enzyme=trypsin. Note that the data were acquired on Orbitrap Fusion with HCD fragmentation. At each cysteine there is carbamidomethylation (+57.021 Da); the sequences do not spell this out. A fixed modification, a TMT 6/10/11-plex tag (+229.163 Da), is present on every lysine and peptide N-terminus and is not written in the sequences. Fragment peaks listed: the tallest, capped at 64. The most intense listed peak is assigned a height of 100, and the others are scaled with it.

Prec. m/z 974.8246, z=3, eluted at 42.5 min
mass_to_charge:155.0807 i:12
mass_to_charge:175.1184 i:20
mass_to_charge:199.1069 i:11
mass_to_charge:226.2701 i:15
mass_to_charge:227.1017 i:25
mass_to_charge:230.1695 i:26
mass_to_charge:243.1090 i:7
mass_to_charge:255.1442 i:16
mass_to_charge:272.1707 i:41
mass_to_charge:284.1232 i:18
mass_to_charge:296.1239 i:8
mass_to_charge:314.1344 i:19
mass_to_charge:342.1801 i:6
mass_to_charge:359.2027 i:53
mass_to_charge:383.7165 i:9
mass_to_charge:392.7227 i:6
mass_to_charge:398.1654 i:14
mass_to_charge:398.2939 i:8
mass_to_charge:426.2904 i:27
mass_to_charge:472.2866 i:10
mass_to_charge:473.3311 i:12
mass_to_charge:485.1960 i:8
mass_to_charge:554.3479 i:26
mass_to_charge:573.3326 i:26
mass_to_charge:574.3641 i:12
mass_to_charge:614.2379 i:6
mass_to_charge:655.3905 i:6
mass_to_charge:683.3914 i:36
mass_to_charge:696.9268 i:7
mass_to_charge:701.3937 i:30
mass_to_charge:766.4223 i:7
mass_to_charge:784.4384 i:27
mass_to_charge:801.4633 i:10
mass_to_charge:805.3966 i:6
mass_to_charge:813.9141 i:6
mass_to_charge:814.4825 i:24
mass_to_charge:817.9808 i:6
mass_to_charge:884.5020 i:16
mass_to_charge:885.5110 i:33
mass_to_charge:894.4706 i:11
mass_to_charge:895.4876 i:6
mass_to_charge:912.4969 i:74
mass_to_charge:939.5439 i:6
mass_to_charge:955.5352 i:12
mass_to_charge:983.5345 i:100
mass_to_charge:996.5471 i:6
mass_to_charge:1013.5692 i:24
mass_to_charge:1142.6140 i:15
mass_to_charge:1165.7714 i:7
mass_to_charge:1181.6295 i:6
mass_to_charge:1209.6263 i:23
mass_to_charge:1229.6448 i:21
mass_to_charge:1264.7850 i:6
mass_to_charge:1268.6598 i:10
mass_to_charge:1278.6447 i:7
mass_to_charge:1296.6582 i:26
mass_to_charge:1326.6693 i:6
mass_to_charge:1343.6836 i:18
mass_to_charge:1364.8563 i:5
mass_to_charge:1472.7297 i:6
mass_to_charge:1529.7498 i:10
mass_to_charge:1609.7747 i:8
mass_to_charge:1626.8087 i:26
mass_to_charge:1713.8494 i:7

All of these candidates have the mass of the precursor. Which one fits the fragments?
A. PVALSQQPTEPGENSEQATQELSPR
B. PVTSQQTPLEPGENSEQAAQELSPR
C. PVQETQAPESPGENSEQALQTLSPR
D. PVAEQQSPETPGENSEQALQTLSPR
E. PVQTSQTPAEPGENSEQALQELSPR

C, sequence PVQETQAPESPGENSEQALQTLSPR. Matching the b and y ions to the spectrum gives 5 for A, 5 for B, 24 for C, 18 for D and 8 for E.

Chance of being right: 99%
Peak identities:
int. PG 155.0807
y1 175.1184
int. PE-CO 199.1069
int. PE 227.1017
intact tag 230.1695
y2-NH3 255.1442
y2 272.1707
int. PGE 284.1232
int. PES-H2O 296.1239
int. PES 314.1344
y3-NH3 342.1801
y3 359.2027
int. PGEN 398.1654
a2 398.2939
b2 426.2904
y4 472.2866
int. PGENS 485.1960
b3 554.3479
y5 573.3326
int. PGENSE 614.2379
b4 683.3914
y6 701.3937
b5-H2O 766.4223
b5 784.4384
y15-NH3 2+ 805.3966
y7 814.4825
a6 884.5020
y8 885.5110
b6 912.4969
a7 955.5352
b7 983.5345
y9-NH3 996.5471
y9 1013.5692
y10 1142.6140
a9 1181.6295
b9 1209.6263
y11 1229.6448
a10 1268.6598
b10-H2O 1278.6447
b10 1296.6582
y12-NH3 1326.6693
y12 1343.6836
y13 1472.7297
y14 1529.7498
y15-NH3 1609.7747
y15 1626.8087
y16 1713.8494